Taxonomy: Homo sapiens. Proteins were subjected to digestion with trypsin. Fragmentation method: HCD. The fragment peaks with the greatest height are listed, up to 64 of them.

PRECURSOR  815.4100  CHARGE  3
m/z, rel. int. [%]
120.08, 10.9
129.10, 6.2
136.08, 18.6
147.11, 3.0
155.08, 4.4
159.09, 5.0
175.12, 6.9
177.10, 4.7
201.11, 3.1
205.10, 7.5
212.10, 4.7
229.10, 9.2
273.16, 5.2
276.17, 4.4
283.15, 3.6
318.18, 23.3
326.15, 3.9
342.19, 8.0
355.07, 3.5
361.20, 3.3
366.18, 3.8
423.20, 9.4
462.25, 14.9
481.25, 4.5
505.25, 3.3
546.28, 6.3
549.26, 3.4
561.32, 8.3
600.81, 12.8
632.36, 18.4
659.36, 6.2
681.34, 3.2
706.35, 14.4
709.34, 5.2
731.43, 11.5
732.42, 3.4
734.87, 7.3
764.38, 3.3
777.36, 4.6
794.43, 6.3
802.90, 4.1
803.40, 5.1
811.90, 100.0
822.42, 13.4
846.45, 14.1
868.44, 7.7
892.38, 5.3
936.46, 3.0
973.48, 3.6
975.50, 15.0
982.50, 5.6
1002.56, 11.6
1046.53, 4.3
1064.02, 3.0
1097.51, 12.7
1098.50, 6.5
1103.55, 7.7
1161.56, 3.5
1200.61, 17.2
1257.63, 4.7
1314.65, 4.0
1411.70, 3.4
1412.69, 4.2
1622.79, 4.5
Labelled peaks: 175.12 -> y1 +R, 276.17 -> y2 +T, 462.25 -> y3 +W, 561.32 -> y4 +V, 632.36 -> y5 +A, 731.43 -> y6 +V, 846.45 -> y7 +D, 975.50 -> y8 +E, 1046.53 -> y9 +A, 1103.55 -> y10 +G, 1200.61 -> y11 +P, 600.81 -> y11²⁺, 1257.63 -> y12 +G, 1314.65 -> y13 +G, 1411.70 -> y14 +P, 706.35 -> y14²⁺, 734.87 -> y15²⁺ +G, 1622.79 -> y17 +PG, 811.90 -> y17²⁺, 868.44 -> y18²⁺ +L, 982.50 -> y20²⁺ +PM, 1064.02 -> y21²⁺ +Y, 205.10 -> b2 +GF, 318.18 -> b3 +I, 481.25 -> b4 +Y, 709.34 -> b6 +PM, 822.42 -> b7 +L, 802.90 -> y17-H2O²⁺, 973.48 -> y20-H2O²⁺, 177.10 -> a2, 681.34 -> a6, 794.43 -> a7, 155.08 -> internal-PG, 201.11 -> internal-PM-CO, 212.10 -> internal-PGG, 229.10 -> internal-PM, 342.19 -> internal-PML, 366.18 -> internal-PGGPG, 423.20 -> internal-PGGPGG, 505.25 -> internal-IYPM, 120.08 -> imm. F, 136.08 -> imm. Y, 159.09 -> imm. W, 803.40 -> y17-H2O²⁺ M+1
Putative peptide: GFIYPMLPGGPGGPGAEDVAVWTR (confidence 99%)
Formula: C113H166N28O31S; Error: +3.6 ppm; Matched intensity: 81%; Organism: Homo sapiens; Order not fixed by the main ion series: G1-F2, P5-M6, P8-G9